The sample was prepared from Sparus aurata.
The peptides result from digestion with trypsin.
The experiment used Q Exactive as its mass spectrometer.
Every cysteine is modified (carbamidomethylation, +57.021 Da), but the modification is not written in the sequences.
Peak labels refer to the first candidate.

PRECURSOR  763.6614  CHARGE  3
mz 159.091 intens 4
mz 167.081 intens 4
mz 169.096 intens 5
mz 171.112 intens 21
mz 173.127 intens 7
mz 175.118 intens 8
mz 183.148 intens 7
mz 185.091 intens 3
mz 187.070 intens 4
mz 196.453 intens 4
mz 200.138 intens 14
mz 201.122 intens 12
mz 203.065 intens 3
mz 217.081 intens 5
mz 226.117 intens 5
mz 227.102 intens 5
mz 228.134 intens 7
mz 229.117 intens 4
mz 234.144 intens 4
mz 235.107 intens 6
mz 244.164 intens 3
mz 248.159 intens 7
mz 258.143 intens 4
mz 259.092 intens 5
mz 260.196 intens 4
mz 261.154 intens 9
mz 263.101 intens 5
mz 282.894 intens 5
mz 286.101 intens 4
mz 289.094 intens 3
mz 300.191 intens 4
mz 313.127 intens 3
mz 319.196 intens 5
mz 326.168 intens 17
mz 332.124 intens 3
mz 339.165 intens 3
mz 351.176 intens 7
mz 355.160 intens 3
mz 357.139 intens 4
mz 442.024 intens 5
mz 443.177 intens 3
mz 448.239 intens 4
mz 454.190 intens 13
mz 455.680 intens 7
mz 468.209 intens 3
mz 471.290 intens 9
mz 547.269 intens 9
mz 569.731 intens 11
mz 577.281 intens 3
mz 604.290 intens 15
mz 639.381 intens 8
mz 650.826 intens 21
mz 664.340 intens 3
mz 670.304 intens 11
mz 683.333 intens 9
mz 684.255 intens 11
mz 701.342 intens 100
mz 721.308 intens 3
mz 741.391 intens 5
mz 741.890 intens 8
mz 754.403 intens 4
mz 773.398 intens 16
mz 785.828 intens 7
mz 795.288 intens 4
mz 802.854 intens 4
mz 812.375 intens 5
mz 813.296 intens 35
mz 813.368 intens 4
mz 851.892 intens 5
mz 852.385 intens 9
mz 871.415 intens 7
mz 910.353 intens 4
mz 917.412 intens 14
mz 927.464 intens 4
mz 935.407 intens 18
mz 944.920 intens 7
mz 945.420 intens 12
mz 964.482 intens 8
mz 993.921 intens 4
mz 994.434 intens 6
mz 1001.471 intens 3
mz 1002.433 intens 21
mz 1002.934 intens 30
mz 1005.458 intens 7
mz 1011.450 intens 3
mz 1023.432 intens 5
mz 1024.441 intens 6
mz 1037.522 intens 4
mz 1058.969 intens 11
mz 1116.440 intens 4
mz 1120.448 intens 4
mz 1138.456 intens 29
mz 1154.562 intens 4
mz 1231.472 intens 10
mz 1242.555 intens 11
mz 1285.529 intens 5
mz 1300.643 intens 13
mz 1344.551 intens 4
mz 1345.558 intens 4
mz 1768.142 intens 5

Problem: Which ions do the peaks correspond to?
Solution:
- y(2) +TK, 248.159
- y(5) +PSD, 547.269
- y(6) +G, 604.290
- y(7) +P, 701.342
- y(7)²⁺, 351.176
- y(9) +SE, 917.412
- b(2) +SD, 203.065
- b(6), 684.255
- b(7) +E, 813.296
- b(8) +P, 910.353
- b(8)²⁺, 455.680
- b(9) +L, 1023.432
- b(10) +D, 1138.456
- b(10)²⁺, 569.731
- b(11) +F, 1285.529
- y(7)-H2O, 683.333
- y(8)-H2O, 812.375
- b(7)-H2O, 795.288
- b(10)-H2O, 1120.448
- internal PLD, 326.168
- internal PGPS, 339.165
- internal GPSD, 357.139
- internal PGPSD, 454.190
- b(9)+i, 1024.441

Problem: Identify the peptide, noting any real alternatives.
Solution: SDQSHEEPLDFSSEPGPSDTK
Estimated confidence: confident, 99%

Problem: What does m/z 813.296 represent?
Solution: At m/z 813.296 the ion is b(7), which denotes the first 7 residues (SDQSHEE), charge 1+.